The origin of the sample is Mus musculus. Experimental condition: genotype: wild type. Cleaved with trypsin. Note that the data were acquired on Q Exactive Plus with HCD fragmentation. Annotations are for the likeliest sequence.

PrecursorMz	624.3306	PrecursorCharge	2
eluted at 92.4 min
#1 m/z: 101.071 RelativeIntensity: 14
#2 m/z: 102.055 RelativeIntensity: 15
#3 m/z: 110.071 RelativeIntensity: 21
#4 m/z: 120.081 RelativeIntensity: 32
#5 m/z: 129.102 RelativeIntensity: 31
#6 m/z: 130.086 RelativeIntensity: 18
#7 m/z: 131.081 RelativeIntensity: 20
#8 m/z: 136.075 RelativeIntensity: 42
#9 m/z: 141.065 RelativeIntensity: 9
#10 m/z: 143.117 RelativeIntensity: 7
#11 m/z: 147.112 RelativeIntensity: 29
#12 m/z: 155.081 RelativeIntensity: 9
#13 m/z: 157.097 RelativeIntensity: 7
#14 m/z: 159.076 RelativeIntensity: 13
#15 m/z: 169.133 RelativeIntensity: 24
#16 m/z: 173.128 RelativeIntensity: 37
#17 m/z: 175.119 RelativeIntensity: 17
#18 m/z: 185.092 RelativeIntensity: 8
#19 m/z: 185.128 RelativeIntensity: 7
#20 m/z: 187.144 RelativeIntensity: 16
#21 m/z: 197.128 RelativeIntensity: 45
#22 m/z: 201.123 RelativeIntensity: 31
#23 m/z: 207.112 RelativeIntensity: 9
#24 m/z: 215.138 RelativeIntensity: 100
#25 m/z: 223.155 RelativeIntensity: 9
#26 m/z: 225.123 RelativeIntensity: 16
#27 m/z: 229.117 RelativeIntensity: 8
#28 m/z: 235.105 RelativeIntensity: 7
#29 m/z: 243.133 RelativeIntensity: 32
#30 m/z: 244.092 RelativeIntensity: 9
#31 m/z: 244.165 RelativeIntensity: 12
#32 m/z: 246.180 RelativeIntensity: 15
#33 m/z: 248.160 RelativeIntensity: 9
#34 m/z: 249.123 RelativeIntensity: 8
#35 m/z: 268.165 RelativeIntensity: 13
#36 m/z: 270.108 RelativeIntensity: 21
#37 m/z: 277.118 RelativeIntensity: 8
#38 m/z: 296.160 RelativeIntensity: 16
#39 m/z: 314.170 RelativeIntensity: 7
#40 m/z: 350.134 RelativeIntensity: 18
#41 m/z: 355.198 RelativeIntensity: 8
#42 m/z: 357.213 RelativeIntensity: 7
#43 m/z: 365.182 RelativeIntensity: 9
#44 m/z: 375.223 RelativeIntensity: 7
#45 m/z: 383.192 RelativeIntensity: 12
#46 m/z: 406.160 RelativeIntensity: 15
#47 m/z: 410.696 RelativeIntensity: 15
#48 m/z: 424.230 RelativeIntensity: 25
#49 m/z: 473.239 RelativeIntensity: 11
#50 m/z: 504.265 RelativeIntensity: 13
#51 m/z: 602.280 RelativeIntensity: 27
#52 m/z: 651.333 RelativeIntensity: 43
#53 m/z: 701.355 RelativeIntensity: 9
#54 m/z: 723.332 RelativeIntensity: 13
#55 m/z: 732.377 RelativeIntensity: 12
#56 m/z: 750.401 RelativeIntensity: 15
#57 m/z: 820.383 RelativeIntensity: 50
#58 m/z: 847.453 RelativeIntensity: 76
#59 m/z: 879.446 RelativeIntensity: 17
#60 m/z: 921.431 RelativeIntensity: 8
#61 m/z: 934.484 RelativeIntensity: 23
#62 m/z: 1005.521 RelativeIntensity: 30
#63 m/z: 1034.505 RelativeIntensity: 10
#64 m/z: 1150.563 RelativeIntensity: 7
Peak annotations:
- y1, 147.112
- y2, 246.180
- y3, 375.223
- y4, 504.265
- y5, 651.333
- y6, 750.401
- y7, 847.453
- y7²⁺, 424.230
- y8, 934.484
- y9, 1005.521
- b2, 243.133
- b3, 314.170
- y1-H2O, 129.102
- y1-NH3, 130.086
- y3-H2O, 357.213
- b2-H2O, 225.123
- b3-H2O, 296.160
- b4-H2O, 383.192
- a1, 102.055
- a2, 215.138
- int(AS-CO), 131.081
- int(AS-H2O), 141.065
- int(SP-CO), 157.097
- int(AS), 159.076
- int(PV-CO), 169.133
- int(SP), 185.092
- int(LA), 185.128
- int(PV), 197.128
- int(EV-CO), 201.123
- int(EV), 229.117
- int(FE-CO), 249.123
- int(FE), 277.118
- int(ASPV), 355.198
- int(FEE), 406.160
- int(PVFE), 473.239
- int(PVFEE), 602.280
- imm F, 120.081
Peptide call: ELASPVFEEVK - 0.99
PTMs: none
Bond coverage: 9 of 10
From protein: Tryptophan--tRNA ligase, mitochondrial (Wars2, Q9CYK1)
Position in protein: 344-354
Protein's organism: Mus musculus
Observed mass: 1246.647 Da